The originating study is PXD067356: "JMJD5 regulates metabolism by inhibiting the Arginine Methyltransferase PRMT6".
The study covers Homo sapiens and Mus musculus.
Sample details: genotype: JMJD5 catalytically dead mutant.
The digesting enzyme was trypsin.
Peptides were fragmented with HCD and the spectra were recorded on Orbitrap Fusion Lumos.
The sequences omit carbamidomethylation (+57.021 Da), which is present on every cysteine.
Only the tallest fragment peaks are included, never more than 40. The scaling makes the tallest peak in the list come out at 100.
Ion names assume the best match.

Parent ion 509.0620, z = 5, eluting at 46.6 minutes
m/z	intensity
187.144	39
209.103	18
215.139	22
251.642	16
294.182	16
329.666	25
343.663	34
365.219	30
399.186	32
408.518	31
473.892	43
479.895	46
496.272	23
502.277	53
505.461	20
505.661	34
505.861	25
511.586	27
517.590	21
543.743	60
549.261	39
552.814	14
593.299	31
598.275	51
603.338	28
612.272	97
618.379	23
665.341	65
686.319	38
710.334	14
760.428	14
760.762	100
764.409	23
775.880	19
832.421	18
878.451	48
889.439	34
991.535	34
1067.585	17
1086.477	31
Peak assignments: 294.182: y(2) | 365.219: y(3) | 502.277: y(4) | 251.642: y(4)²⁺ | 665.341: y(5) | 764.409: y(6) | 878.451: y(7) | 991.535: y(8) | 496.272: y(8)²⁺ | 552.814: y(9)²⁺ | 603.338: y(10)²⁺ | 549.261: b(4) | 686.319: b(5) | 343.663: b(5)²⁺ | 1086.477: b(9) | 543.743: b(9)²⁺ | 612.272: b(10)²⁺ | 408.518: b(10)³⁺ | 479.895: b(12)³⁺ | 775.880: b(13)²⁺ | 517.590: b(13)³⁺ | 832.421: b(14)²⁺ | 889.439: b(15)²⁺ | 593.299: b(15)³⁺ | 710.334: b(12)-H2O²⁺ | 505.461: precursor-H2O⁵⁺ | 505.661: precursor-NH3⁵⁺ | 187.144: int(LT-CO) | 209.103: int(AH) | 215.139: int(LT) | 505.861: precursor-NH3⁵⁺ isotope
Candidate sequences:
#1 [+43.0058]-MRFAHIDGDHLTLLNVYHAFK, 0.85
Chemical formula: C116H173N33O30S; Mass error: -0.4 ppm; Matched intensity: 75%; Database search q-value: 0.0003; Stretches of unproven order: M1-A4, I6-D9, F20-K21